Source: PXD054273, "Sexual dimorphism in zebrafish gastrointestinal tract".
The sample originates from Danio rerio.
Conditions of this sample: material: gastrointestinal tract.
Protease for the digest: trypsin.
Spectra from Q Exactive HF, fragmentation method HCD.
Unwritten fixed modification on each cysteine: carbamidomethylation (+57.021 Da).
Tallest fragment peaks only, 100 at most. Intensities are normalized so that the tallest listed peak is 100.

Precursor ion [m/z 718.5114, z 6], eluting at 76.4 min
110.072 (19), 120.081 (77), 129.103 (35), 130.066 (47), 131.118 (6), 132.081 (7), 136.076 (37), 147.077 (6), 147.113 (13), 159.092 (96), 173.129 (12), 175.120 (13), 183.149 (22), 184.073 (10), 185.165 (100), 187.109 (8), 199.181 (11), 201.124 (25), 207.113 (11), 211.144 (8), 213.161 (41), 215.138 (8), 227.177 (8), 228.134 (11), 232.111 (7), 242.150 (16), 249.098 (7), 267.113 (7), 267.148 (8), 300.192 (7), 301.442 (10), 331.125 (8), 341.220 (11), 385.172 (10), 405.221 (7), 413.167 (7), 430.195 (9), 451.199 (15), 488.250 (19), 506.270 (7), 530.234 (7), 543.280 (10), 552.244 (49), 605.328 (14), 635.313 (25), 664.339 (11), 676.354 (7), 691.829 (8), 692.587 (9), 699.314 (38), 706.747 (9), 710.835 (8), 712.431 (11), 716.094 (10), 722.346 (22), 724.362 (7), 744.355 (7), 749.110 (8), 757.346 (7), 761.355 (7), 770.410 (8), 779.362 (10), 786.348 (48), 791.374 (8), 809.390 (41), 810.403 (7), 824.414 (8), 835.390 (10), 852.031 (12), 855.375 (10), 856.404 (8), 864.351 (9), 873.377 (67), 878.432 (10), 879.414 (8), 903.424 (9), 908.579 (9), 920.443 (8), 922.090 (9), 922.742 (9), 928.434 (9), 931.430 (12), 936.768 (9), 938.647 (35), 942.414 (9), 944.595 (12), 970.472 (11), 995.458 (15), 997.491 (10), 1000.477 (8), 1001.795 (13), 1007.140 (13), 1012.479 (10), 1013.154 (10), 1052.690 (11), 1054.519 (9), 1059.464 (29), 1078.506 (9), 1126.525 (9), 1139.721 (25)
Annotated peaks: H immonium 110.072 | F immonium 120.081 | Y immonium 136.076 | W immonium 159.092 | y1 175.120 | int(PI-CO) 183.149 | a2 185.165 | int(PI) 211.144 | b2 213.161 | int(IT) 215.138 | int(VQ) 228.134 | int(LQ) 242.150 | int(QSD) 331.125 | b3 341.220 | int(QSDV) 430.195 | y3 451.199 | y4-CH4SO 488.250 | y8++ 530.234 | b5 543.280 | y4 552.244 | y5 699.314 | y6-CH4SO 722.346 | b7 770.410 | y6 786.348 | y7-H2O 855.375 | y7 873.377 | y8-CH4SO 995.458 | b17-NH3++ 997.491 | b26+++ 1013.154 | y8 1059.464
Best match: VLQSDVQYCVLNHHGFITAYNTHTHTPIWSSFTM(+15.99)ER [good]
Mods: oxidation on M34
Chemical formula: C192H281N53O57S2
Monoisotopic mass: 4305.0160 Da
Precursor mass error: +2.0 ppm
Cleavages seen: 12 of 35
Organism: Danio rerio
Neutral mass: 4305.025 Da